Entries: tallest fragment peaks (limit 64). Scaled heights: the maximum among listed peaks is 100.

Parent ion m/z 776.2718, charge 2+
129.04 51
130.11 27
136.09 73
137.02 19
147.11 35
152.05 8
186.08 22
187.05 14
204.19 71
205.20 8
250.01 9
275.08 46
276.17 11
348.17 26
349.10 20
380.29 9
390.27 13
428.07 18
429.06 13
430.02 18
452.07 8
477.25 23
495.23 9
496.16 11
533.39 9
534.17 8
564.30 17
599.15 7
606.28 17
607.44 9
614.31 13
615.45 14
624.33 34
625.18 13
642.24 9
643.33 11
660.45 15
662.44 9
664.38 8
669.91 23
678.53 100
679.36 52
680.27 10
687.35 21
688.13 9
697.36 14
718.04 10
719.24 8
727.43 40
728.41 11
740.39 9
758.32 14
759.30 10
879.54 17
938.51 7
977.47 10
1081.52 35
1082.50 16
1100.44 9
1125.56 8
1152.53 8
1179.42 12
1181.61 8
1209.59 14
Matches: {"GS(ph)PRDS(ph)DAESDAGK": "possible", "GS(ph)PRDSDAES(ph)DAGK": "unlikely"}
The fragments leave the site open.
Observed mass: 1550.529 Da
Assignments (first sequence):
| m/z | ion |
|---|---|
| 129.04 | y1-H2O |
| 147.11 | y1 |
| 186.08 | y2-H2O |
| 204.19 | y2 |
| 275.08 | y3 |
| 380.29 | b4-H3PO4 |
| 390.27 | y4 |
| 477.25 | y5 |
| 495.23 | b5-H3PO4 |
| 606.28 | y6 |
| 607.44 | y6 13C |
| 664.38 | y12^2 |
| 727.43 | prec-H3PO4^2 |
| 1179.42 | b11-H3PO4 |

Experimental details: Derived from Mus musculus. Spectrometer: Orbitrap Fusion Lumos. Expect fragment mass errors of up to 0.5 m/z.